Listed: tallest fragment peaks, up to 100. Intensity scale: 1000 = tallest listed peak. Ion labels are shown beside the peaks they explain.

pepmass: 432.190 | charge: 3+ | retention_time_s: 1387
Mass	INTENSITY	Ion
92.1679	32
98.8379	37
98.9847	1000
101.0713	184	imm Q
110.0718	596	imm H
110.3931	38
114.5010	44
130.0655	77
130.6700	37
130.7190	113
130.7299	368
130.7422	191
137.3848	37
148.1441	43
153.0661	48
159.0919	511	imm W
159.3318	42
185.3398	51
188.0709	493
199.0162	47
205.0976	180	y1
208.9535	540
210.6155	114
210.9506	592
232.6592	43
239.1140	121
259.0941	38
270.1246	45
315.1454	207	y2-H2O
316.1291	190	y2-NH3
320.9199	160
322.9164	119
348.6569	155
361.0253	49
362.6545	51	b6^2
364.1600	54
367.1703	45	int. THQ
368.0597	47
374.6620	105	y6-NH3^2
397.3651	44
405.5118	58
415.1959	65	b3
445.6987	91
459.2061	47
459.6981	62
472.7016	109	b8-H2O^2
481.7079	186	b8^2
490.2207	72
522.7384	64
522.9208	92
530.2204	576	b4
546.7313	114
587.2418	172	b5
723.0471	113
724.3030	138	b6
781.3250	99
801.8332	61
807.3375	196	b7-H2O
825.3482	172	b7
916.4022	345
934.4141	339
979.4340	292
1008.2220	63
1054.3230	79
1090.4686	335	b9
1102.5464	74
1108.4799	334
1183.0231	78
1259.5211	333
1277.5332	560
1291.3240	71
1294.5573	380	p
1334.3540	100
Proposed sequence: REEDGHTHQW
Est. probability: 0.99
Could also be: none
PTMs: none; Formula: C54H75N19O19; Explained intensity: 34%; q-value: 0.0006; Protein: YEATS domain-containing protein 4 (YEATS4, O95619); Organism: Homo sapiens

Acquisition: Organism: Homo sapiens. Was there a digestion step? No, the peptides were measured without protease treatment. Source instrument: Q Exactive HF.